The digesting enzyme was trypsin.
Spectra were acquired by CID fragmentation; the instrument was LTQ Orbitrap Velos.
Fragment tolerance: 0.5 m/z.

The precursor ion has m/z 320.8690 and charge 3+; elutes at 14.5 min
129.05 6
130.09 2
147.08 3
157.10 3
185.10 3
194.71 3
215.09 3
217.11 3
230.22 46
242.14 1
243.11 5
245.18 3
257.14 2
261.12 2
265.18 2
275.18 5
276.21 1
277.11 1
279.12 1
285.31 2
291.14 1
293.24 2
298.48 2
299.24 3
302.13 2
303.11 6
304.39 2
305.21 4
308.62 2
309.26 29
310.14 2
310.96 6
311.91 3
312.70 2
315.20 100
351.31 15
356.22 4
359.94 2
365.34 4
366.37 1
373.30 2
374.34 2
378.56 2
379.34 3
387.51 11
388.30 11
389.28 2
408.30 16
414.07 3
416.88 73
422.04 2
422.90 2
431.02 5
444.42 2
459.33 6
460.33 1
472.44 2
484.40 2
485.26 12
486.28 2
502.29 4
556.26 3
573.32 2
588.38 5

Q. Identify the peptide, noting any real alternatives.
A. KMLEALKK
Confidence: very strong
Close rivals: nothing close

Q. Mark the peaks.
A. 147.08 (y1), 230.22 (y4++), 275.18 (y2), 315.20 (parent-H2O+++), 351.31 (y6++), 356.22 (b3-NH3), 388.30 (y3), 389.28 (y3 isotope), 416.88 (y7++), 459.33 (y4), 460.33 (y4 isotope), 485.26 (b4-NH3), 486.28 (b4-NH3 isotope), 502.29 (b4), 588.38 (y5)

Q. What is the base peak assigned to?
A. m/z 315.20 is due to parent-H2O+++, that is, the whole peptide after loss of water.

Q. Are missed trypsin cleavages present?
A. The peptide has 2, after K1 and K7.

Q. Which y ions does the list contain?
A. y1, y2, y3, y4, y5, y6 and y7.

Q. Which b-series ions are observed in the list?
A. b4.